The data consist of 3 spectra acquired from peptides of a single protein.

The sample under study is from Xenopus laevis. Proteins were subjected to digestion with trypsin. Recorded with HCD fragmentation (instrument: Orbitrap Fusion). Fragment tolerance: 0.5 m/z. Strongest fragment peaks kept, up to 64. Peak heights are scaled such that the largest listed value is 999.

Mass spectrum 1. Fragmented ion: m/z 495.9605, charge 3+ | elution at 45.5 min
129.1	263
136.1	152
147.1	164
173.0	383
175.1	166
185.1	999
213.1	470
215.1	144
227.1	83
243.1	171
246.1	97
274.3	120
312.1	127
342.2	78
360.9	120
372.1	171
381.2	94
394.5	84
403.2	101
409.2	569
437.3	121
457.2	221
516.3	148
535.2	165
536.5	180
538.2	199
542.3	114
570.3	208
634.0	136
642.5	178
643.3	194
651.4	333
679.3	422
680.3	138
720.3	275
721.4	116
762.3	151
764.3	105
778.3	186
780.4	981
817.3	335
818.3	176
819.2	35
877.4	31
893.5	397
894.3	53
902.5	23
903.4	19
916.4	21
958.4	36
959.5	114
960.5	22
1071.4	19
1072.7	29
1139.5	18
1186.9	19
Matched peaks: 147.1 [y1 +K]; 381.2 [y3 +YA]; 312.1 [y5²⁺ +EI]; 720.3 [y6 +P]; 360.9 [y6²⁺]; 817.3 [y7 +P]; 409.2 [y7²⁺]; 916.4 [y8 +V]; 679.3 [y12²⁺]; 173.0 [b3²⁺ +KTN]; 457.2 [b4 +L]; 570.3 [b5 +I]; 129.1 [y1-H2O]; 213.1 [b2-NH3]; 651.4 [b6-H2O]; 542.3 [a5]; 136.1 [immonium Y]; 721.4 [y6 13C]; 818.3 [y7 13C]
Peptide matches:
1) KTNLIVPPEIYAK, 0.99

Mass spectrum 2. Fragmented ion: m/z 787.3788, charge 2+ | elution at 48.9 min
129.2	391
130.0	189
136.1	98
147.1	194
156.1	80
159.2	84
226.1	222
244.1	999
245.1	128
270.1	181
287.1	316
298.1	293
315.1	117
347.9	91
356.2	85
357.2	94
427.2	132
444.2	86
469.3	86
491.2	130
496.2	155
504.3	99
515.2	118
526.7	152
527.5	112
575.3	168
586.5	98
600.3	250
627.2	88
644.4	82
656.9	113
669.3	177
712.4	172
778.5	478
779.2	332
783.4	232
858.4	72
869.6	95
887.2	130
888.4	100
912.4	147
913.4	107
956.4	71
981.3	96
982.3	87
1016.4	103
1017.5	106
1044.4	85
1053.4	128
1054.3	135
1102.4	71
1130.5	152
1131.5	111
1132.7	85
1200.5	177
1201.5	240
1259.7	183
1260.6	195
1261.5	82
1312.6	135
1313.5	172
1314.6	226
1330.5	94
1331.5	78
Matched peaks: 147.1 [y1 +K]; 244.1 [y2 +P]; 357.2 [y3 +L]; 504.3 [y4 +F]; 575.3 [y5 +A]; 712.4 [y6 +H]; 783.4 [y7 +A]; 912.4 [y8 +E]; 1130.5 [y10 +SM]; 1259.7 [y11 +E]; 315.1 [b2 +QW]; 444.2 [b3 +E]; 1330.5 [b11]; 129.2 [y1-H2O]; 226.1 [y2-H2O]; 298.1 [b2-NH3]; 427.2 [b3-NH3]; 981.3 [b8-H2O]; 1053.4 [b9-NH3]; 1312.6 [b11-H2O]; 1313.5 [b11-NH3]; 287.1 [a2]; 778.5 [parent-H2O²⁺]; 779.2 [parent-NH3²⁺]; 159.2 [immonium W]; 913.4 [y8 13C]; 1131.5 [y10 13C]; 1331.5 [b11 13C]
Peptide matches:
1) QWESMEAHAFLPK, 0.99

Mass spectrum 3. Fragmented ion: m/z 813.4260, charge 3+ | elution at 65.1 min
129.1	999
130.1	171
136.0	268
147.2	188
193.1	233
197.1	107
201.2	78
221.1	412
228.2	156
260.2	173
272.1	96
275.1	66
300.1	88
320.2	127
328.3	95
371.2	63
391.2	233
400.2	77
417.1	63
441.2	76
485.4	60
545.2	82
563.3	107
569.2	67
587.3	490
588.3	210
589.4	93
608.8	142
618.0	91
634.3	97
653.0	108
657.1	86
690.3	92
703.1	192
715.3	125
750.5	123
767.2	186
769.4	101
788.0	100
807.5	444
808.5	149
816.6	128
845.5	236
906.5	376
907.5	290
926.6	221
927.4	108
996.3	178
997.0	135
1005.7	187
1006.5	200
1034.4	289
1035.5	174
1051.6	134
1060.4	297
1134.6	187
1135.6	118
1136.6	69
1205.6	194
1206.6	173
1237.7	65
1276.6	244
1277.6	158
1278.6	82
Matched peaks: 147.2 [y1 +K]; 260.2 [y2 +I]; 391.2 [y3 +M]; 587.3 [y5 +PV]; 750.5 [y6 +Y]; 906.5 [y8 +VG]; 1005.7 [y9 +V]; 1134.6 [y10 +E]; 1205.6 [y11 +A]; 1276.6 [y12 +A]; 703.1 [y13²⁺ +K]; 788.0 [y15²⁺ +GL]; 845.5 [y16²⁺ +D]; 996.3 [y19²⁺ +DAD]; 1060.4 [y20²⁺ +K]; 221.1 [b2 +GY]; 320.2 [b3 +V]; 563.3 [b5 +KD]; 634.3 [b6 +A]; 1034.4 [b10]; 653.0 [b13²⁺ +KAA]; 767.2 [b15²⁺ +EV]; 816.6 [b16²⁺ +V]; 926.6 [b18²⁺ +GY]; 129.1 [y1-H2O]; 569.2 [y5-H2O]; 193.1 [a2]; 1006.5 [a10]; 136.0 [immonium Y]; 588.3 [y5 13C]; 1035.5 [b10 13C]; 1135.6 [y10 13C]; 1206.6 [y11 13C]; 1277.6 [y12 13C]
Peptide matches:
1) GYVKDADDGLKAAEVVGYPVMIK, 0.99

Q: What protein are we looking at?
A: acetyl-CoA carboxylase (acaca.S, A0A1L8H7I7).